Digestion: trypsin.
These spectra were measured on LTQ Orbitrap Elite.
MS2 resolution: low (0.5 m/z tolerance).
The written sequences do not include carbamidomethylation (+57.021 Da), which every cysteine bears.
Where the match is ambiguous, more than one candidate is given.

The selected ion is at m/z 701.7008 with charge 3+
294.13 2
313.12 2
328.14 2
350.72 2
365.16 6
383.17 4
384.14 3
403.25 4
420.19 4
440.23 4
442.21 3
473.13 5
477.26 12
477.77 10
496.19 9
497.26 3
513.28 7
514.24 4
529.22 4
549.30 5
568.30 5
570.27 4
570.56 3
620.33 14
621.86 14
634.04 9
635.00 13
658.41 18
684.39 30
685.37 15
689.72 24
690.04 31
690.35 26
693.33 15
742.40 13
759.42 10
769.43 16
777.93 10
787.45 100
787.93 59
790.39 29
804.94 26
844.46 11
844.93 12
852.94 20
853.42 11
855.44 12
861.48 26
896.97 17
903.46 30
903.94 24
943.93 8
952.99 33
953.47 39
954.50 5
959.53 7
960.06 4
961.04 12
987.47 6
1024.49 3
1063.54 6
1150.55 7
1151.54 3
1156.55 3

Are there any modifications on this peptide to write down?
Nope.

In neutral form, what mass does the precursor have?
By the relation M = (m/z − 1.00728) × 3, M is 2102.081 Da.

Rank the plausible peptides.
AGSSLGISRVENAAGLAEAMAK
Estimated confidence: 99%

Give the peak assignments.
* 420.19 = y(4)+
* 549.30 = y(5)+
* 620.33 = y(6)+
* 790.39 = y(8)+
* 861.48 = y(9)+
* 477.77 = y(14)+++
* 759.42 = y(15)++
* 844.93 = y(17)++
* 473.13 = b(6)+
* 529.22 = b(11)++
* 621.86 = b(13)++
* 742.40 = b(16)++
* 777.93 = b(17)++
* 943.93 = b(20)++
* 403.25 = y(4)-NH3+
* 568.30 = b(7)-H2O+

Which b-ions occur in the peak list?
b6, b11, b13, b16, b17 and b20.